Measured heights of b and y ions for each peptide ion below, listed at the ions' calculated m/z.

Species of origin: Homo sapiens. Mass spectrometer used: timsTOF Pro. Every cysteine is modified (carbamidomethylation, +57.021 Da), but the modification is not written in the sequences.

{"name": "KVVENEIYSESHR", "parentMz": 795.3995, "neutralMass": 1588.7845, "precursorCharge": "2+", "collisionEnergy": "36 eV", "ms2": [[312.178, 84, "y2"], [399.210, 61, "y3"], [456.282, 100, "b4"], [528.253, 13, "y4"], [615.284, 42, "y5"], [778.348, 42, "y6"], [812.451, 30, "b7"], [891.432, 28, "y7"], [975.515, 56, "b8"], [1020.474, 37, "y8"], [1191.589, 57, "b10"], [1263.560, 39, "y10"], [1362.628, 42, "y11"]]}

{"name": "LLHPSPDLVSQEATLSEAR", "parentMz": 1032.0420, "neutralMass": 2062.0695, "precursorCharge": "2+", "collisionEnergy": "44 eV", "ms2": [[246.156, 67, "y2"], [364.234, 100, "b3"], [462.231, 19, "y4"], [548.319, 65, "b5"], [575.315, 38, "y5"], [747.400, 16, "y7"], [760.399, 44, "b7"], [1091.533, 40, "y10"]]}

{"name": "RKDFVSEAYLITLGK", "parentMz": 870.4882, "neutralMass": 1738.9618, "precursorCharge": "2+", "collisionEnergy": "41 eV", "ms2": [[204.134, 67, "y2"], [285.203, 31, "b2"], [317.218, 96, "y3"], [400.230, 67, "b3"], [418.266, 100, "y4"], [531.350, 14, "y5"], [644.434, 33, "y6"], [646.367, 89, "b5"], [733.399, 50, "b6"], [807.497, 34, "y7"], [862.442, 69, "b7"], [933.479, 37, "b8"], [1096.542, 36, "b9"], [1322.710, 34, "b11"]]}

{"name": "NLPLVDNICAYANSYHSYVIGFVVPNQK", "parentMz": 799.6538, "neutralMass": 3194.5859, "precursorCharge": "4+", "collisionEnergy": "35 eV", "ms2": [[228.134, 31, "b2"], [325.187, 49, "b3"], [389.214, 51, "y3"], [486.267, 100, "y4"], [537.340, 17, "b5"], [585.336, 58, "y5"], [652.366, 30, "b6"], [684.404, 18, "y6"], [744.404, 18, "y13(2+)"], [766.409, 18, "b7"], [831.472, 28, "y7"], [888.494, 68, "y8"], [961.992, 29, "y17(2+)"], [1098.015, 23, "b19(2+)"], [1159.057, 36, "y20(2+)"], [1183.068, 34, "b21(2+)"], [1256.602, 19, "b22(2+)"], [1273.625, 8, "b11"], [1330.134, 56, "y23(2+)"]]}

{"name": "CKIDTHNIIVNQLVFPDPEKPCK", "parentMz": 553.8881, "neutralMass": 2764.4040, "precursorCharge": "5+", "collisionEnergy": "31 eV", "ms2": [[289.133, 32, "b2"], [307.143, 24, "y2"], [379.697, 62, "y6(2+)"], [404.196, 69, "y3"], [435.200, 100, "b7(2+)"], [485.737, 11, "y8(2+)"], [491.742, 50, "b8(2+)"], [532.291, 44, "y4"], [548.284, 26, "b9(2+)"], [559.271, 83, "y9(2+)"], [597.819, 44, "b10(2+)"], [608.805, 31, "y10(2+)"], [654.840, 53, "b11(2+)"], [661.334, 27, "y5"], [758.387, 98, "y6"], [869.393, 31, "b7"], [970.466, 52, "y8"], [982.477, 11, "b8"]]}

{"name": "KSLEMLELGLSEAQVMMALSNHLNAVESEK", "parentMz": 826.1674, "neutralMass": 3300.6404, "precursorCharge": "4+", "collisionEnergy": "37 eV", "ms2": [[329.218, 46, "b3"], [363.187, 63, "y3"], [458.261, 12, "b4"], [492.230, 37, "y4"], [501.270, 52, "b9(2+)"], [557.812, 61, "b10(2+)"], [570.786, 50, "y10(2+)"], [589.301, 29, "b5"], [591.298, 42, "y5"], [601.328, 51, "b11(2+)"], [614.302, 52, "y11(2+)"], [662.336, 14, "y6"], [665.850, 27, "b12(2+)"], [670.844, 12, "y12(2+)"], [702.385, 30, "b6"], [706.362, 94, "y13(2+)"], [765.398, 25, "b14(2+)"], [771.883, 52, "y14(2+)"], [776.378, 14, "y7"], [814.932, 25, "b15(2+)"], [831.428, 15, "b7"], [837.403, 100, "y15(2+)"], [886.937, 82, "y16(2+)"], [889.463, 81, "y8"], [944.512, 54, "b8"], [950.966, 29, "y17(2+)"], [986.485, 42, "y18(2+)"], [1001.534, 58, "b9"], [1026.521, 35, "y9"], [1051.006, 26, "y19(2+)"], [1094.522, 29, "y20(2+)"], [1114.618, 32, "b10"], [1140.564, 30, "y10"], [1179.575, 25, "y22(2+)"], [1201.650, 17, "b11"], [1227.596, 65, "y11"], [1357.180, 12, "y25(2+)"], [1411.718, 25, "y13"]]}